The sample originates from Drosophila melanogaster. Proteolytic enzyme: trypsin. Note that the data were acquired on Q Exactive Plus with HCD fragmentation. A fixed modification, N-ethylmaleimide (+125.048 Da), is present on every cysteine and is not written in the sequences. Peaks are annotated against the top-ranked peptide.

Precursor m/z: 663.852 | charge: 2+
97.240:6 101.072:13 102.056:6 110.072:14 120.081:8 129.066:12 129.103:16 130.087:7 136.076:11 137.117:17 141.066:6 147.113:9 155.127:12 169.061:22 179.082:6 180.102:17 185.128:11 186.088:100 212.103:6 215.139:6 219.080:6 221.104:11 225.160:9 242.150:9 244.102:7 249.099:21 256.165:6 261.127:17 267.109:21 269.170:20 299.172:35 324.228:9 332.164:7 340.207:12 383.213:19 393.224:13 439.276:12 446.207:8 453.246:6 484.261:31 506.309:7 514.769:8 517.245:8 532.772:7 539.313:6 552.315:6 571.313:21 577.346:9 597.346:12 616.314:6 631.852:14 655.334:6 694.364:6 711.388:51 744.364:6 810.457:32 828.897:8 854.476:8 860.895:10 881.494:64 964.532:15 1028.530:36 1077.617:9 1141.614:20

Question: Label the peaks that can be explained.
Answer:
155.13: y(1) +K(+8.01)
269.17: y(2) +N
383.21: y(3) +N
484.26: y(4) +T
597.35: y(5) +L
711.39: y(6) +N
810.46: y(7) +V
881.49: y(8) +A
1028.53: y(9) +M(+15.99)
514.77: y(9)^2
1141.61: y(10) +L
571.31: y(10)^2
186.09: b(2) +GQ
299.17: b(3) +L
446.21: b(4) +M(+15.99)
517.25: b(5) +A
616.31: b(6) +V
137.12: y(1)-H2O
694.36: y(6)-NH3
964.53: y(9)-CH4SO
1077.62: y(10)-CH4SO
539.31: y(10)-CH4SO^2
169.06: b(2)-NH3
453.25: b(5)-CH4SO
552.32: b(6)-CH4SO
631.85: precursor-CH4SO^2
655.33: precursor-NH3^2
215.14: internal LT
219.08: internal M(+15.99)A
242.15: internal QL
261.13: internal LM(+15.99)
332.16: internal LM(+15.99)A
101.07: Imm-Q

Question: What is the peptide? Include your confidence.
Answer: GQLM(+15.99)AVNLTNNK(+8.01)
ID confidence: confident, 99%

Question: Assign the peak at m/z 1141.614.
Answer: m/z: 1141.614 | Ion: y(10) | Description: the last 10 residues (LMAVNLTNNK), charge 1+

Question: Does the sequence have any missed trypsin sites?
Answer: It has none.

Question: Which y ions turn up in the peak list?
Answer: y1, y2, y3, y4, y5, y6, y7, y8, y9 and y10.